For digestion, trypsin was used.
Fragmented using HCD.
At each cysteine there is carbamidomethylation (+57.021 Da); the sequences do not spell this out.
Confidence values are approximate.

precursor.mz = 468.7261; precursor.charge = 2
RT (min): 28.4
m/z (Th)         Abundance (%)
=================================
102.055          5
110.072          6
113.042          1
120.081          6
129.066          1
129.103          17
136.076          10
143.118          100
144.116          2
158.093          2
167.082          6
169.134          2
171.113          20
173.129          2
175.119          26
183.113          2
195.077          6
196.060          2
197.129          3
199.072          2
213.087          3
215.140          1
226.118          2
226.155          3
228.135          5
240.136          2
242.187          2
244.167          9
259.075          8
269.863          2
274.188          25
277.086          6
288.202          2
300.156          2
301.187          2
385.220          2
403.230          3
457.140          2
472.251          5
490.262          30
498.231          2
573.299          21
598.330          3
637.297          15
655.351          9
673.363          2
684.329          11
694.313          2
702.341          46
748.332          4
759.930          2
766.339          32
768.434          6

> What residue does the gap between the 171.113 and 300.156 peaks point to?
Delta = 129.043; match: glutamate (E) (residue mass 129.043).

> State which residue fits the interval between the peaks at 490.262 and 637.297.
The interval measures 147.035 and matches methionine (M) with oxidation, residue mass 147.035.

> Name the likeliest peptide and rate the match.
GIEM[+15.9949]SEVR
ID confidence: 99%

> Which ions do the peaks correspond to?
102.055 is immonium E; 143.118 is a2; 158.093 is y1-NH3; 171.113 is b2; 175.119 is y1; 259.075 is internal-EM[+15.9949]-H2O; 274.188 is y2; 277.086 is internal-EM[+15.9949]; 300.156 is b3; 385.220 is y3-H2O; 403.230 is y3; 472.251 is y4-H2O; 490.262 is y4; 573.299 is y5-CH4SO; 637.297 is y5; 702.341 is y6-CH4SO; 748.332 is y6-H2O; 766.339 is y6

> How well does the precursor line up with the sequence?
The computed m/z is 468.7264; the error is therefore -0.6 ppm.